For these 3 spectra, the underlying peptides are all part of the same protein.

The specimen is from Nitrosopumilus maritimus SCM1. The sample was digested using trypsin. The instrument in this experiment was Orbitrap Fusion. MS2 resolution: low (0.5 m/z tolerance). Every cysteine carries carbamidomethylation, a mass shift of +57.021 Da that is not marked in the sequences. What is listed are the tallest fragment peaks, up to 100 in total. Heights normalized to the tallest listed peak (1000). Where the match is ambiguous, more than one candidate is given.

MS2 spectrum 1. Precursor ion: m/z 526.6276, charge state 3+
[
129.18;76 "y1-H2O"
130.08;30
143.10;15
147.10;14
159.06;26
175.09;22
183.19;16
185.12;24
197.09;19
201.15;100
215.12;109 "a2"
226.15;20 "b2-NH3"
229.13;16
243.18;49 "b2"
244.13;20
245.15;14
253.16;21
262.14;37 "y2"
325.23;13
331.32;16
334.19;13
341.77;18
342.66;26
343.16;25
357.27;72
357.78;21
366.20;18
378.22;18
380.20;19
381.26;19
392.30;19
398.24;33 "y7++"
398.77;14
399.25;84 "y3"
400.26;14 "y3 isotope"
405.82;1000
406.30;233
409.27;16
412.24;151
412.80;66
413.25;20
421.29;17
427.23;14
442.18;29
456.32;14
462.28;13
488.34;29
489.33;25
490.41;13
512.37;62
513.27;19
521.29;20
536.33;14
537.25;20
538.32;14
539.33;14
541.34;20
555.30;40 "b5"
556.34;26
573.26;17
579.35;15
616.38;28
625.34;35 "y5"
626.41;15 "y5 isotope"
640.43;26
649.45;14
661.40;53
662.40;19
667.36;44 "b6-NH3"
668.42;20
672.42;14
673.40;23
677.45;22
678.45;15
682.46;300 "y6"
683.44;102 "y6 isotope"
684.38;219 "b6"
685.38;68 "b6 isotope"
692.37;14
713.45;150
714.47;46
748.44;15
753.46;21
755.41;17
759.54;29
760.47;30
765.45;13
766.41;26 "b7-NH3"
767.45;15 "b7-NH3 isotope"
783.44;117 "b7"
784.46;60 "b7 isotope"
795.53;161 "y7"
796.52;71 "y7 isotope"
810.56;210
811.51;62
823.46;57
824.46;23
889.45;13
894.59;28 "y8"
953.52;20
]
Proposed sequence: KNPSQEVIGIIHDK 99%

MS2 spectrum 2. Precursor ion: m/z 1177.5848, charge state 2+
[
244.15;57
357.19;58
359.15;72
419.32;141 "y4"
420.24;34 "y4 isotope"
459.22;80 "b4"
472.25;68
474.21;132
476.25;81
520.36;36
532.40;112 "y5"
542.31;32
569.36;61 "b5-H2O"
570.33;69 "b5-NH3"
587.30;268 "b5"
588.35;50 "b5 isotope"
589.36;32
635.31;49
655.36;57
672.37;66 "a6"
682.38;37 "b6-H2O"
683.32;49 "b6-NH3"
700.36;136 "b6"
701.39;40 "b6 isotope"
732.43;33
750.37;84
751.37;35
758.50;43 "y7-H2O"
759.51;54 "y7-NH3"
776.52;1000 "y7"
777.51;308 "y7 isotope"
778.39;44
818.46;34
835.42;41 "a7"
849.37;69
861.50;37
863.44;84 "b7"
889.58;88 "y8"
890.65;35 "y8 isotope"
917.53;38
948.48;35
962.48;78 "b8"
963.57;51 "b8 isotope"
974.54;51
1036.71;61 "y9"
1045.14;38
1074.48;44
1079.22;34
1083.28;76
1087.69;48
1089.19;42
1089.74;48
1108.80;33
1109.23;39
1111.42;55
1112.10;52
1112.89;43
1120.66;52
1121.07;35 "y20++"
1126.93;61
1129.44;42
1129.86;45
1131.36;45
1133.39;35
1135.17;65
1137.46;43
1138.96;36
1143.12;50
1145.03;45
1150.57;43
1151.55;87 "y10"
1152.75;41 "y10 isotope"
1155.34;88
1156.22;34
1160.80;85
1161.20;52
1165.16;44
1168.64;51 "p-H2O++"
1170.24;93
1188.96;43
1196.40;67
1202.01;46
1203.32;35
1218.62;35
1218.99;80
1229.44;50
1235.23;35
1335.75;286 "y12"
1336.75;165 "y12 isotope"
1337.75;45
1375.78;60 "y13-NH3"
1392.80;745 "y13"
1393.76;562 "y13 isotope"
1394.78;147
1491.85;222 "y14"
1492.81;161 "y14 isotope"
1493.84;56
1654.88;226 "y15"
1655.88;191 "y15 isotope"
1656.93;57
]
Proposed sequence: LDDDQIYVGPSDFIPFLGNTK 99%

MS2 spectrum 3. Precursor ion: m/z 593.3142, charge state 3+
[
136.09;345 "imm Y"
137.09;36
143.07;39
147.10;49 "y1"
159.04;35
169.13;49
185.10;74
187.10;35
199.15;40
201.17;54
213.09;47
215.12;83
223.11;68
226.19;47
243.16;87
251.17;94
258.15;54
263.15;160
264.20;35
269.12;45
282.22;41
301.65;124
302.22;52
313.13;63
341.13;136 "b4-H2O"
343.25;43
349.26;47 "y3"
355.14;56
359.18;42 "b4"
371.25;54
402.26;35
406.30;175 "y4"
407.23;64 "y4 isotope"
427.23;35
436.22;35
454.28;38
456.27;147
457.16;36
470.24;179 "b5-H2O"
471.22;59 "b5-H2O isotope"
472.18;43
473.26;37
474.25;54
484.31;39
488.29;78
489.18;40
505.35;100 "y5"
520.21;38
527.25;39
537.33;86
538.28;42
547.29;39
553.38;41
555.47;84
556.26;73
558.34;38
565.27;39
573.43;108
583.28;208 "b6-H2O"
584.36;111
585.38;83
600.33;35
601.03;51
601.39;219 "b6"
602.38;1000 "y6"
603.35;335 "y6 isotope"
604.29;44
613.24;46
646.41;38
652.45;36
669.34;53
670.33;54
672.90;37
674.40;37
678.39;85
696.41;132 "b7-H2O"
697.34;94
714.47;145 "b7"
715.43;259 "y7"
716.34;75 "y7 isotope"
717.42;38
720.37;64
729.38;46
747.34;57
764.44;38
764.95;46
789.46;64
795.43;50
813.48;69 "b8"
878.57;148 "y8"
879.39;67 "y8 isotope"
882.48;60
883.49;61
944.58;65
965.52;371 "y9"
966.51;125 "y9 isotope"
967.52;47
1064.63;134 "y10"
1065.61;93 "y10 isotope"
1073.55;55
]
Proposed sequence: ETGAEIIVSYLPVGSDK 99%

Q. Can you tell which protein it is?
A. Myo-inositol-1-phosphate synthase (Nmar_0649, A9A3B6).

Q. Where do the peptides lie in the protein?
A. KNPSQEVIGIIHDK (28-41), ETGAEIIVSYLPVGSDK (132-148), LDDDQIYVGPSDFIPFLGNTK (260-280).

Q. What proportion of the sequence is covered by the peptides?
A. Covered: 52 of 364 residues = 14%.